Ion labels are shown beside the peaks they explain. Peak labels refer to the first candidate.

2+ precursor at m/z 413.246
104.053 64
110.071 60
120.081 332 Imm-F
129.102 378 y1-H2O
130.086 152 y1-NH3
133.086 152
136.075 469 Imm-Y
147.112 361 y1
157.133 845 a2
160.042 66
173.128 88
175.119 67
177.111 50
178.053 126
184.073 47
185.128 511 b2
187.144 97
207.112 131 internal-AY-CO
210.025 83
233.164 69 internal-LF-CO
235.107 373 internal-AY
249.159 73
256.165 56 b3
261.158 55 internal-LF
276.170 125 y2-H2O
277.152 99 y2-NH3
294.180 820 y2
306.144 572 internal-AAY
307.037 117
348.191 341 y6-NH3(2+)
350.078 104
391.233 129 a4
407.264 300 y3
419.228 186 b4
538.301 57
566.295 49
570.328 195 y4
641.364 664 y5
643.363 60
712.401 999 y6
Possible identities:
1) IAAYLFK [0.99]
Modifications: none
Share of listed intensity explained: 86%
Backbone bonds with an ion: 6 of 6
Precursor neutral mass: 824.477 Da
Order not fixed by the main ion series: none

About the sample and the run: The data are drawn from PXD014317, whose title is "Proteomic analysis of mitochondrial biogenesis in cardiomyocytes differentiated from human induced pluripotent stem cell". The study covers Homo sapiens and Mus musculus. The sample: material: iPSC-derived cardiomyocytes; time: day 105 of differentiation; extract: mitochondria-enriched protein extract. The proteins were cleaved with trypsin. Data acquired on Q Exactive.